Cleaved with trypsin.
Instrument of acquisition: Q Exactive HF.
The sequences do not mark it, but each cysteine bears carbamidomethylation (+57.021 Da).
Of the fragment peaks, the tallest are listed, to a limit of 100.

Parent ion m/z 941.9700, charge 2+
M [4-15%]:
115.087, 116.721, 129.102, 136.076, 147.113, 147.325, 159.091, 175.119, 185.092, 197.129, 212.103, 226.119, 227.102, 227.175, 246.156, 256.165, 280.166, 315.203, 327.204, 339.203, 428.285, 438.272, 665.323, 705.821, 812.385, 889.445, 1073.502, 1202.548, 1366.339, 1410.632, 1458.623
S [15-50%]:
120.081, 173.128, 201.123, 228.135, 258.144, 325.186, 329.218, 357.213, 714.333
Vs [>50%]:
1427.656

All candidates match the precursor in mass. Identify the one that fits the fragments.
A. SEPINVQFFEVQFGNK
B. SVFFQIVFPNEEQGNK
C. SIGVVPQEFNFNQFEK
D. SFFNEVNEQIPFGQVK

C fits best. Count the b and y ions that match: 1 for A, 1 for B, 10 for C and 1 for D.

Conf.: confident, 99%
Labelled peaks: 1427.656 = y11; 258.144 = b3; 357.213 = b4; 329.218 = a4; 714.333 = y11(2+); 173.128 = a2; 120.081 = imm(F); 201.123 = b2; 325.186 = int. VPQ; 226.119 = int. PQ; 129.102 = y1-18; 665.323 = y5; 339.203 = b4-18; 1202.548 = y9; 1073.502 = y8; 1410.632 = y11-17; 438.272 = b5-18; 705.821 = y11-17(2+); 812.385 = y6; 889.445 = y15-18(2+); 197.129 = int. VP; 147.113 = y1; 256.165 = int. GVV